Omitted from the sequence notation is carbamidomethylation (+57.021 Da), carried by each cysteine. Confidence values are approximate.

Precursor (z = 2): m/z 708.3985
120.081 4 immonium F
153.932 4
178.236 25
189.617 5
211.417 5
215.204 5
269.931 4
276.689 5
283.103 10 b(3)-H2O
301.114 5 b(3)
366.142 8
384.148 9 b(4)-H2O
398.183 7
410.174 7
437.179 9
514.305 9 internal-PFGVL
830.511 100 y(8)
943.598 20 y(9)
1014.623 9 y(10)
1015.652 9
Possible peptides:
#1 EGNTALPFGVLAVK, probability 90%
PTMs: none
Monoisotopic mass: 1414.7820 Da
Mass error: +0.3 ppm
Matched intensity: 64%
Bonds covered: 4 of 13
Source protein: Nodal modulator 3 (LOC113501382, A0A7E5WC73)
Organism: Trichoplusia ni

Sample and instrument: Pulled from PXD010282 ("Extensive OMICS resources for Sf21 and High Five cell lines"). Organisms in this study: Spodoptera frugiperda and Trichoplusia ni. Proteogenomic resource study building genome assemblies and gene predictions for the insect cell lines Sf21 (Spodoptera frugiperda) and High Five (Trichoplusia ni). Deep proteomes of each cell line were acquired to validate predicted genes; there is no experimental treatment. Enzyme: trypsin. Fragment m/z values are singly charged equivalents where a charge could be assigned, and as recorded otherwise.